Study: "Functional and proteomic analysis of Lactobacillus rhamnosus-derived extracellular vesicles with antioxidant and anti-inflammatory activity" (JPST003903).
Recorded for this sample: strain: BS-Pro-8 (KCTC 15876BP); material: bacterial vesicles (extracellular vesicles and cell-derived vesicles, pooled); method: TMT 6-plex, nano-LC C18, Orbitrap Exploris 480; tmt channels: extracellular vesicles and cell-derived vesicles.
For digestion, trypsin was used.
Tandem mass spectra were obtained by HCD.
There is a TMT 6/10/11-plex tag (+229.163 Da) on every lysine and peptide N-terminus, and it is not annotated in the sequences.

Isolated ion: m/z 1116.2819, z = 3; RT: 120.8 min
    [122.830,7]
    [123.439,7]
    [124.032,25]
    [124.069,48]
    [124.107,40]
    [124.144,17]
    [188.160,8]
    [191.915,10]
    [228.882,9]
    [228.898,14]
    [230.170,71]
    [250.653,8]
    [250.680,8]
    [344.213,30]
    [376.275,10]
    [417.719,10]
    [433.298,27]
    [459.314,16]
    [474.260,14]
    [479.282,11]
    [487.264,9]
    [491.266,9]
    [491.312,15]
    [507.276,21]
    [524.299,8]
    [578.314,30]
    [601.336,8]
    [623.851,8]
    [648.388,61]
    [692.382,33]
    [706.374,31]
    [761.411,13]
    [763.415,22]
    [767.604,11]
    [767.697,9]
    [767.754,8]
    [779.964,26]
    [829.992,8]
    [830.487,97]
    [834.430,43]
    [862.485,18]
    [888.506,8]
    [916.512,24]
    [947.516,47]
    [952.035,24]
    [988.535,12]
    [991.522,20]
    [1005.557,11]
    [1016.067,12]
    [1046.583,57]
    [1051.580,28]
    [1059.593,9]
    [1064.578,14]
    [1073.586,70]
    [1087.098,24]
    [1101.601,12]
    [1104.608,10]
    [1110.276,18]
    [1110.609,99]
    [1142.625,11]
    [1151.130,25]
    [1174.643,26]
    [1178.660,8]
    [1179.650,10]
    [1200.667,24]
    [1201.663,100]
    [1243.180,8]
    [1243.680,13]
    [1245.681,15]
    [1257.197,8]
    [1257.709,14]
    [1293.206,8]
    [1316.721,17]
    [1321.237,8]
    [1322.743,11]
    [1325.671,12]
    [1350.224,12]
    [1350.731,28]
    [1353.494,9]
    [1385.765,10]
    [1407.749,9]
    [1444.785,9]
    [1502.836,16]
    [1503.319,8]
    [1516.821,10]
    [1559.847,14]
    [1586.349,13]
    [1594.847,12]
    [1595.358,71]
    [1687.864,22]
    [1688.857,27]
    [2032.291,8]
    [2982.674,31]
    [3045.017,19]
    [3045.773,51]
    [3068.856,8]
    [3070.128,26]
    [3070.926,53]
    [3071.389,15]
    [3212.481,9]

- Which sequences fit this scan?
  NYAQQLVQAAQAGDTKPIEVN(deam)NTGK (prob. 99%)

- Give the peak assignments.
  1201.663 y9 | 1110.609 precursor-NH3(3+) | 830.487 y11(2+) | 230.170 cleaved tag | 1073.586 b16(2+) | 648.388 y4 | 1046.583 b7 | 947.516 b6 | 834.430 b5 | 706.374 b4 | 578.314 b3 | 344.213 b1 | 1350.731 b21(2+) 13C | 1051.580 y16(2+) | 1688.857 b14 13C | 433.298 y2 | 1174.643 b8 | 779.964 y10(2+) | 1151.130 y18(2+) | 916.512 y13(2+) | 1200.667 y19(2+) | 1087.098 y17(2+) | 952.035 y14(2+) | 763.415 y5 | 1687.864 b14 | 507.276 b2 | 991.522 y7 | 1110.276 precursor-H2O(3+) | 862.485 y6 | 1316.721 b10 | 459.314 internal-TK | 1245.681 b9 | 1257.709 y20(2+) 13C | 1064.578 b16-H2O(2+) | 1243.680 b19(2+) 13C | 1016.067 y15(2+) | 1350.224 b21(2+) | 479.282 a2 | 1142.625 y18-NH3(2+) | 376.275 y1 | 1104.608 y8 | 1444.785 b11 | 487.264 y7-H2O(2+) | 1178.660 b18(2+) | 1321.237 y21(2+) | 601.336 y9(2+) | 1243.180 b19(2+) | 1257.197 y20(2+)

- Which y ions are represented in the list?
  y1, y2, y4, y5, y6, y7, y8, y9, y10, y11, y13, y14, y15, y16, y17, y18, y19, y20 and y21.

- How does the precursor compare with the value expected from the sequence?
  Error in ppm: +3.0 (calculated m/z 1116.2785).

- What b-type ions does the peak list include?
  b1, b2, b3, b4, b5, b6, b7, b8, b9, b10, b11, b14, b16, b18, b19 and b21.